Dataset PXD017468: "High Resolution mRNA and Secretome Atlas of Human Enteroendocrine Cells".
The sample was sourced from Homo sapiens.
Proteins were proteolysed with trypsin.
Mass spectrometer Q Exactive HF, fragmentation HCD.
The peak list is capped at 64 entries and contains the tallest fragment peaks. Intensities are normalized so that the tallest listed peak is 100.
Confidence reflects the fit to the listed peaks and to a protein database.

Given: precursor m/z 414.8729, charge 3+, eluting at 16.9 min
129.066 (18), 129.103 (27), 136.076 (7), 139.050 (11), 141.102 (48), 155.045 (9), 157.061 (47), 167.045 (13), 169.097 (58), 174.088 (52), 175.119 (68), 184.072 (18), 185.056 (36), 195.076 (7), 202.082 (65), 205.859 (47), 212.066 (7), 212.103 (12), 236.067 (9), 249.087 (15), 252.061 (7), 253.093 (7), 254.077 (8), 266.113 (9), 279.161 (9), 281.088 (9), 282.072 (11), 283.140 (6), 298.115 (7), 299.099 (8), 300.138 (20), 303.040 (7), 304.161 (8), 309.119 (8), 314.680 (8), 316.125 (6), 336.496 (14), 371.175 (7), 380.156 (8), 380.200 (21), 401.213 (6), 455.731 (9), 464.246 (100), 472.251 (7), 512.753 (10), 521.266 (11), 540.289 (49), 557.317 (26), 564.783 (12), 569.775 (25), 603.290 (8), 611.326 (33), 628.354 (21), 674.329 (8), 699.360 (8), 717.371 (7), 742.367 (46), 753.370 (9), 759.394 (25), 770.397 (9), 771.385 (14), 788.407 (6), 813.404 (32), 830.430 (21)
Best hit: NSNPAMAPRER (prob. 0.99)
Modified residues: none | Molecular formula: C49H83N19O17S | Theoretical neutral mass: 1241.5935 Da | Error: +2.7 ppm | Backbone bonds with an ion: 9 of 10 | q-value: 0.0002 | Source protein: Somatostatin (SST, P61278) | Protein's organism: Homo sapiens | Termini: one end was not made by the enzyme
Ions assigned: y8^2+ = 464.246; y1 = 175.119; b2 = 202.082; internal PA = 169.097; a2 = 174.088; y4-17 = 540.289; internal PA-28 = 141.102; y6-17 = 742.367; b2-17 = 185.056; y5-17 = 611.326; y7-17 = 813.404; y4 = 557.317; y6 = 759.394; y6^2+ = 380.200; y7 = 830.430; y5 = 628.354; internal PAM = 300.138; b2-18 = 184.072; y10^2+ = 564.783; internal NP = 212.103; y9^2+ = 521.266; y9-17^2+ = 512.753; y8-17^2+ = 455.731; y4^2+ = 279.161; b3-17 = 299.099; y2 = 304.161; y5^2+ = 314.680; internal PAMA = 371.175; b3-18 = 298.115; internal NPA = 283.140; b3 = 316.125